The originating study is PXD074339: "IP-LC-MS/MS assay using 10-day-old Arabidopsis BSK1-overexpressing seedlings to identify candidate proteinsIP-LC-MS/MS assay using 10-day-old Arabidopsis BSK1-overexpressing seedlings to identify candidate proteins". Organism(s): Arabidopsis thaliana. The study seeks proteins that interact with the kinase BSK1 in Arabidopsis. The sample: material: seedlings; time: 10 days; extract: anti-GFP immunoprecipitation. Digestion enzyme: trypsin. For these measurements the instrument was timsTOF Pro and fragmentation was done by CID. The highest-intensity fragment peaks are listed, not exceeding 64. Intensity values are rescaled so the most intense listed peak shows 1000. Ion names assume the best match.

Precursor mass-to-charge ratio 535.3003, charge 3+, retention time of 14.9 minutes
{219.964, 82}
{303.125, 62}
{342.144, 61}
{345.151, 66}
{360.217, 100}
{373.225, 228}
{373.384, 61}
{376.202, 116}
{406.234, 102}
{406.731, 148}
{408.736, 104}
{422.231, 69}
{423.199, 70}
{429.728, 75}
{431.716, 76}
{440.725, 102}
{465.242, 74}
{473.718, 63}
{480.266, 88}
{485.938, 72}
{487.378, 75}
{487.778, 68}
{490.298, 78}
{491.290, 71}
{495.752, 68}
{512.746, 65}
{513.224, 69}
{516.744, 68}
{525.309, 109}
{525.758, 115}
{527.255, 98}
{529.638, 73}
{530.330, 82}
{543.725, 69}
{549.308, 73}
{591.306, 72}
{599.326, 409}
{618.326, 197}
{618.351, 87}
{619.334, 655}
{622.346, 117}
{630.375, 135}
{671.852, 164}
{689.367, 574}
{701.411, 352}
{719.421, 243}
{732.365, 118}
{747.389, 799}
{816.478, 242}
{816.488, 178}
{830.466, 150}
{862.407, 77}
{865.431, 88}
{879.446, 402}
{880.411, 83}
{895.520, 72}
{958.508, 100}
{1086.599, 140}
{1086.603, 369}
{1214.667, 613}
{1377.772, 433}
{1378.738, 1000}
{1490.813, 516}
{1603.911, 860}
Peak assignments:
ion	m/z
y_3 +PTR	373.225
y_6 +AKE	701.411
y_8 +EQ	958.508
y_9 +K	1086.599
y_10 +Q	1214.667
y_11++ +Y	689.367
y_12 +L	1490.813
b_8++	487.778
y_7-H2O++	406.234
y_10-NH3++	599.326
p	1603.911
ID: LLYQKEQAKEPTR (99%)
PTMs: none; Monoisotopic mass: 1602.8730 Da; Intensity explained: 32%; Backbone bonds with an ion: 8 of 12; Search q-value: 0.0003; Neutral mass: 1602.879 Da; Order not shown by the fragments: E6-Q7, K9-E10, P11-R13